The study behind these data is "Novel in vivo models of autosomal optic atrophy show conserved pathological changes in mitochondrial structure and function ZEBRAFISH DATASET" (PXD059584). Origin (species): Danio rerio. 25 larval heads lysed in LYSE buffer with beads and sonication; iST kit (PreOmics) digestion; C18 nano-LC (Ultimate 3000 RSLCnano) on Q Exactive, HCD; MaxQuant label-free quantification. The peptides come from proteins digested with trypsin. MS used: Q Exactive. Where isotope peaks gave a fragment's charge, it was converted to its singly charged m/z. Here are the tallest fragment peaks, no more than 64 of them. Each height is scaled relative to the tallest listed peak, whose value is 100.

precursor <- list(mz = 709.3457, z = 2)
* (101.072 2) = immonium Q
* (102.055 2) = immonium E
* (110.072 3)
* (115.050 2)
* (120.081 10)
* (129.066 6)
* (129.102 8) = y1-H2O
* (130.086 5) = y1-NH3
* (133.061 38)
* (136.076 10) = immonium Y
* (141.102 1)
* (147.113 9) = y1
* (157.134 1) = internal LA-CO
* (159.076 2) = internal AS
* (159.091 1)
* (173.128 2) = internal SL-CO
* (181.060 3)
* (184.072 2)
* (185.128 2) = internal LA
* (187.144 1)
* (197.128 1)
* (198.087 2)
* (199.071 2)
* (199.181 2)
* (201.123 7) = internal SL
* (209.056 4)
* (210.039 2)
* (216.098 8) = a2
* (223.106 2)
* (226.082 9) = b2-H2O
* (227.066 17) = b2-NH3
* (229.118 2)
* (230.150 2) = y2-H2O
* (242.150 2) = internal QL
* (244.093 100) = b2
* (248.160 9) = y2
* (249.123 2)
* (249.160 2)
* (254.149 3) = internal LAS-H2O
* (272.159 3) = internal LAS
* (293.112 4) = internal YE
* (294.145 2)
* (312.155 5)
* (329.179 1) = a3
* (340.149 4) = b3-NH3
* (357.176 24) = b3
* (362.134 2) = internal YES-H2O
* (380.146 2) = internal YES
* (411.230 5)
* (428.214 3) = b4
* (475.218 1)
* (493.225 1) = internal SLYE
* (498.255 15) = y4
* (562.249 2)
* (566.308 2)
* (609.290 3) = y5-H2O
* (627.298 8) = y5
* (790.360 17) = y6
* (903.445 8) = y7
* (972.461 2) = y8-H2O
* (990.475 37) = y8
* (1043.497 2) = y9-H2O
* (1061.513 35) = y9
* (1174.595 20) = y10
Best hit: DQLASLYESYTK, 99%
Matched intensity: 79% | Bonds covered: 9 of 11 | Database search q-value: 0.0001 | From protein: Apolipoprotein A-IV b, tandem duplicate 2 isoform X1 (apoa4b.2, A0AC58HH79) | Location: 301-312 | Species: Danio rerio | Observed mass: 1416.677 Da | Stretches of unproven order: D1-Q2, S9-Y10